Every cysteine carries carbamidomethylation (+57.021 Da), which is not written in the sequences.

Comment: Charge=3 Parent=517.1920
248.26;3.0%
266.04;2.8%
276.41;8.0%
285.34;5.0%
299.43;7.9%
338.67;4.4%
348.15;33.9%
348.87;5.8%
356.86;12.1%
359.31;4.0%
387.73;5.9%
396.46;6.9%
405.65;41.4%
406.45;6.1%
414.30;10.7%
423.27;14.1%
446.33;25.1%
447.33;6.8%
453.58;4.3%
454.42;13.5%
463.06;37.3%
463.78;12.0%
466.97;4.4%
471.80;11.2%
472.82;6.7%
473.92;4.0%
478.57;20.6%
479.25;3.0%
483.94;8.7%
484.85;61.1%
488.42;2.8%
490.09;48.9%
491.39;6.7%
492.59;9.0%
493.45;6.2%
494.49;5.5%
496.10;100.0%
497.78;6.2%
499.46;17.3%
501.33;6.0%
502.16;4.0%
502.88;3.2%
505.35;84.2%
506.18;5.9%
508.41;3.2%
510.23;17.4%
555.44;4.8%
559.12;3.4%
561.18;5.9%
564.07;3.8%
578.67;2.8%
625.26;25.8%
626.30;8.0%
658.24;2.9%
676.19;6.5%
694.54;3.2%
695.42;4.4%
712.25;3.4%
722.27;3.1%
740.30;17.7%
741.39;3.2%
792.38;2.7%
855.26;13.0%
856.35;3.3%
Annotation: [(423.27, "y3 +TM[Oxidation]R"), (510.23, "y4 +S"), (625.26, "y5 +D"), (740.30, "y6 +D"), (855.26, "y7 +D"), (348.15, "b5^2"), (405.65, "b6^2 +D"), (463.06, "b7^2 +D"), (712.25, "b6-H3PO4"), (356.86, "b6-H3PO4^2"), (414.30, "b7-H3PO4^2"), (471.80, "b8-H3PO4^2 or y11^3"), (484.85, "p-H3PO4^3"), (626.30, "y5+i"), (741.39, "y6+i"), (856.35, "y7+i")]
Peptide: HKS[Phospho]FDDDDSTM[Oxidation]R, 99%
PTMs: phosphorylation on S3 and oxidation on M11
Chemical formula: C58H89N18O28PS
Calculated monoisotopic mass: 1548.5552 Da
Precursor mass error: -0.7 ppm
Share of listed intensity explained: 38%
Backbone bonds with an ion: 5 of 11
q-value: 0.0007
Order not fixed by the main ion series: H1-D5, T10-R12

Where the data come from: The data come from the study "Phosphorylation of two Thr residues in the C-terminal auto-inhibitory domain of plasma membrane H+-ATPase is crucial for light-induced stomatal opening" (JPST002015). Organism: Arabidopsis thaliana. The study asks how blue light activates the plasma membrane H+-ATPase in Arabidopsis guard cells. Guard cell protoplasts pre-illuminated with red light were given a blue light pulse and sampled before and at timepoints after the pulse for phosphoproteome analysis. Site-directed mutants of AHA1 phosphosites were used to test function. Enzyme used for proteolysis: trypsin. These spectra were measured on LTQ Orbitrap. Expect fragment mass errors of up to 0.5 m/z.